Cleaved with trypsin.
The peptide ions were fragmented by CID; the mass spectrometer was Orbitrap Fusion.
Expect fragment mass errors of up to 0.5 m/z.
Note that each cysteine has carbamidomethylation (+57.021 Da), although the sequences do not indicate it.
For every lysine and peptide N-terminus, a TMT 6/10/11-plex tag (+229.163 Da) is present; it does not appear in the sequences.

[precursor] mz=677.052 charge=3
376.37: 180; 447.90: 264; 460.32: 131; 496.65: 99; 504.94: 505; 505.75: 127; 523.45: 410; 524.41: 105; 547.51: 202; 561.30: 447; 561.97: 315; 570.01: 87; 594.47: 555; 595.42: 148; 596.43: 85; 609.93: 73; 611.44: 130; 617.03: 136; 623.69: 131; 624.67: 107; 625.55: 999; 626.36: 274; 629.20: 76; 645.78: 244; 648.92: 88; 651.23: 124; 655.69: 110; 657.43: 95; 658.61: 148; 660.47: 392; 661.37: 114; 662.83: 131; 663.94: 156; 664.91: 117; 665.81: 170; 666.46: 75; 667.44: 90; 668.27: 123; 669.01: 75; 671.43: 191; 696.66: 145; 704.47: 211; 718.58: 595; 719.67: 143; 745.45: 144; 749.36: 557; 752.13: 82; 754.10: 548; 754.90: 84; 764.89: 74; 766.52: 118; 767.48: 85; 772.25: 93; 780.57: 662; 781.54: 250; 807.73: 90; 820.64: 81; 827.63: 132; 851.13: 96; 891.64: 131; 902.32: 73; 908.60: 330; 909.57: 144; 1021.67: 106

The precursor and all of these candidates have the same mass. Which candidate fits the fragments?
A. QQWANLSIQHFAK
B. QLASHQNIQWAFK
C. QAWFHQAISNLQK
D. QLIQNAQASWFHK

QLASHQNIQWAFK, labeled B. Per candidate, the matched b and y ions number 5 for A, 15 for B, 3 for C and 3 for D.

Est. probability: 99%
Interpreted peaks:
376.37  y1
447.90  b6^2+
504.94  b7^2+
523.45  y2
561.30  b8^2+
594.47  y3
595.42  y3 isotope
611.44  b4-H2O
625.55  b9^2+
671.43  p-H2O^3+
718.58  b10^2+
754.10  b11^2+
766.52  b5
780.57  y4
781.54  y4 isotope
827.63  b12^2+ or y12-H2O^2+
908.60  y5
909.57  y5 isotope
1021.67  y6